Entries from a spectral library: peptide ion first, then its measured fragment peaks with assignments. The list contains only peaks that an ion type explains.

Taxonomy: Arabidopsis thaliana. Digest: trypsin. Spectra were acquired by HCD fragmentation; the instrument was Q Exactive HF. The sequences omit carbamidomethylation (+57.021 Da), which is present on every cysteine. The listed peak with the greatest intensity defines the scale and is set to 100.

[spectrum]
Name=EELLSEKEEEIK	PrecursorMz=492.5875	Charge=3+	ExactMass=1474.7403
102.055|14 = a1
129.102|56 = y1-18
130.087|23 = y1-17
147.113|51 = y1
189.087|12 = int(SE-28)
199.180|24 = int(LL-28)
201.123|5 = int(LS)
217.082|8 = int(SE)
227.176|7 = int(LL)
231.097|17 = a2
241.081|19 = b2-18
242.186|8 = y2-18
259.091|16 = b2
260.197|66 = y2
354.165|22 = b3-18
388.214|10 = y6(2+)
389.238|3 = y3
443.729|7 = y7-18(2+)
452.737|3 = y7(2+)
496.251|100 = y8(2+)
516.230|2 = int(EKEE)
518.281|8 = y4
543.786|3 = y9-18(2+)
544.289|3 = y9-18(2+) iso1
552.794|40 = y9(2+)
609.335|16 = y10(2+)
629.317|6 = y5-18
647.324|21 = y5
775.425|21 = y6
904.461|6 = y7
958.474|8 = b8
ID confidence: 99%

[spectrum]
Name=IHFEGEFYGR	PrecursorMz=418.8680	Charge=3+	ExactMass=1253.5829
102.056|7 = Imm-E
110.072|10 = Imm-H
120.081|100 = Imm-F
136.075|34 = Imm-Y
175.119|24 = y1
232.139|45 = y2
251.150|35 = b2
285.134|10 = int(HF)
395.204|76 = y3
542.272|38 = y4
584.280|8 = b5
713.319|7 = b6
ID confidence: 99%